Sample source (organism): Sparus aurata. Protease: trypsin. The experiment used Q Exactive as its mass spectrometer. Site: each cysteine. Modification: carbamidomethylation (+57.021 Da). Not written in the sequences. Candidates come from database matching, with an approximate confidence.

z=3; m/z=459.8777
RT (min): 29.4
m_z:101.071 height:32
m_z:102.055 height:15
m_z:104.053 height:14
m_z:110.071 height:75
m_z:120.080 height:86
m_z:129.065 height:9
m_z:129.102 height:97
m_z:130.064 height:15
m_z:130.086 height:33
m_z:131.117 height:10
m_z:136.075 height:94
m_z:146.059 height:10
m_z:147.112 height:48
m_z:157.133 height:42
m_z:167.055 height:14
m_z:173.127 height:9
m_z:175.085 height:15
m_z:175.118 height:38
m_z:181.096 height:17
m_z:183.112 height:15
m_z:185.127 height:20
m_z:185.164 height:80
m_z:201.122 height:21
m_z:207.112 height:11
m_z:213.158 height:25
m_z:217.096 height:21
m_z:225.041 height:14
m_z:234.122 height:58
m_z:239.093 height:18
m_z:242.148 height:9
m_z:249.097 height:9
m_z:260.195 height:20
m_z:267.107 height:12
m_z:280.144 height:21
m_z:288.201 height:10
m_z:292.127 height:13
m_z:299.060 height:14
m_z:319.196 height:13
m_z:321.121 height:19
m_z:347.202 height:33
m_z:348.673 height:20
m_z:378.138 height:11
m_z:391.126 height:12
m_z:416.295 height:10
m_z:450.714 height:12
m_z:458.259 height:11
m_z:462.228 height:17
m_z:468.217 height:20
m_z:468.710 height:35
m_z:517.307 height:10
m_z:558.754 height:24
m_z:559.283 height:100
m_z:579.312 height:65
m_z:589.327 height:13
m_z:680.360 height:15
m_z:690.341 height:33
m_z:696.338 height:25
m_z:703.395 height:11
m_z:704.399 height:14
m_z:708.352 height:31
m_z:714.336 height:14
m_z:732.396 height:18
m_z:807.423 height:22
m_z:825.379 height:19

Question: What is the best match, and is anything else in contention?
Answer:
1) NFYQEHPDATR, 0.99

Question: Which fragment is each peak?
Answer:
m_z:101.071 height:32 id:imm. Q
m_z:102.055 height:15 id:imm. E
m_z:104.053 height:14 id:unassigned
m_z:110.071 height:75 id:imm. H
m_z:120.080 height:86 id:imm. F
m_z:129.065 height:9 id:unassigned
m_z:129.102 height:97 id:unassigned
m_z:130.064 height:15 id:unassigned
m_z:130.086 height:33 id:unassigned
m_z:131.117 height:10 id:unassigned
m_z:136.075 height:94 id:imm. Y
m_z:146.059 height:10 id:unassigned
m_z:147.112 height:48 id:unassigned
m_z:157.133 height:42 id:unassigned
m_z:167.055 height:14 id:unassigned
m_z:173.127 height:9 id:unassigned
m_z:175.085 height:15 id:unassigned
m_z:175.118 height:38 id:y1+
m_z:181.096 height:17 id:unassigned
m_z:183.112 height:15 id:unassigned
m_z:185.127 height:20 id:unassigned
m_z:185.164 height:80 id:unassigned
m_z:201.122 height:21 id:unassigned
m_z:207.112 height:11 id:unassigned
m_z:213.158 height:25 id:unassigned
m_z:217.096 height:21 id:unassigned
m_z:225.041 height:14 id:unassigned
m_z:234.122 height:58 id:a2+
m_z:239.093 height:18 id:unassigned
m_z:242.148 height:9 id:unassigned
m_z:249.097 height:9 id:unassigned
m_z:260.195 height:20 id:unassigned
m_z:267.107 height:12 id:unassigned
m_z:280.144 height:21 id:y5++
m_z:288.201 height:10 id:unassigned
m_z:292.127 height:13 id:unassigned
m_z:299.060 height:14 id:unassigned
m_z:319.196 height:13 id:unassigned
m_z:321.121 height:19 id:unassigned
m_z:347.202 height:33 id:y3+
m_z:348.673 height:20 id:y6++
m_z:378.138 height:11 id:unassigned
m_z:391.126 height:12 id:unassigned
m_z:416.295 height:10 id:unassigned
m_z:450.714 height:12 id:unassigned
m_z:458.259 height:11 id:unassigned
m_z:462.228 height:17 id:y4+
m_z:468.217 height:20 id:y8-H2O++
m_z:468.710 height:35 id:y8-NH3++
m_z:517.307 height:10 id:unassigned
m_z:558.754 height:24 id:y9++
m_z:559.283 height:100 id:y5+
m_z:579.312 height:65 id:unassigned
m_z:589.327 height:13 id:unassigned
m_z:680.360 height:15 id:unassigned
m_z:690.341 height:33 id:unassigned
m_z:696.338 height:25 id:y6+
m_z:703.395 height:11 id:unassigned
m_z:704.399 height:14 id:unassigned
m_z:708.352 height:31 id:unassigned
m_z:714.336 height:14 id:unassigned
m_z:732.396 height:18 id:unassigned
m_z:807.423 height:22 id:unassigned
m_z:825.379 height:19 id:y7+